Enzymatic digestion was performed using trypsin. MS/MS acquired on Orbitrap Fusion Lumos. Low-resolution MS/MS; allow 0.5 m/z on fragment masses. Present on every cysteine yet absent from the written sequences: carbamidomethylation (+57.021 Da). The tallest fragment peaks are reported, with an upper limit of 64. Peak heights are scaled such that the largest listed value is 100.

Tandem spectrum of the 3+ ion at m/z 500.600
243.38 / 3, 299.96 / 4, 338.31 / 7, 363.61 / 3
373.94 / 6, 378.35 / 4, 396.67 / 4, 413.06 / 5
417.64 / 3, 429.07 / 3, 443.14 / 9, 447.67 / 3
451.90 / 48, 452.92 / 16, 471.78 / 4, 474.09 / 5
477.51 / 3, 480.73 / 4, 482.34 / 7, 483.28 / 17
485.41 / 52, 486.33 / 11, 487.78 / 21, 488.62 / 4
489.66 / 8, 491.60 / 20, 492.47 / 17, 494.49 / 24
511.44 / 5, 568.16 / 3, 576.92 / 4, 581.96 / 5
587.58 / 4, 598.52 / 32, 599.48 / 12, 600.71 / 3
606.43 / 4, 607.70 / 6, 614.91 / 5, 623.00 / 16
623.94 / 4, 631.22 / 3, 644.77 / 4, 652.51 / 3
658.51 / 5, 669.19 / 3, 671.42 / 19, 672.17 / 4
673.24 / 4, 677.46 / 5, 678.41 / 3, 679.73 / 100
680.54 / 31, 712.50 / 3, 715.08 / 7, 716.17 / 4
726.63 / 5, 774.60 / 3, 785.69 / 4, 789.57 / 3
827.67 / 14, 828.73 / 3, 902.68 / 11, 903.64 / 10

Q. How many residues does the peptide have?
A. Residue count: 12.

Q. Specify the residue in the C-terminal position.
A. R = arginine.

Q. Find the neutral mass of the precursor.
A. The value is 1498.778 Da, the product of (m/z − 1.00728) and 3.

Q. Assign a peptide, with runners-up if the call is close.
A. AALAHFYQIFYR
ID confidence: firm, 99%

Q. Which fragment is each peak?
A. 338.31 = y(2) | 443.14 = b(8)-H2O^2 | 451.90 = b(8)^2 | 485.41 = y(3) | 486.33 = y(3) iso1 | 587.58 = y(8)^2 | 598.52 = y(4) | 599.48 = y(4) iso1 | 623.00 = y(9)^2 | 679.73 = y(10)^2 | 715.08 = y(11)^2 | 726.63 = y(5) | 774.60 = b(7) | 902.68 = b(8)

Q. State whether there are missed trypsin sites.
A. None present.

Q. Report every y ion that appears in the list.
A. y2, y3, y4, y5, y8, y9, y10 and y11.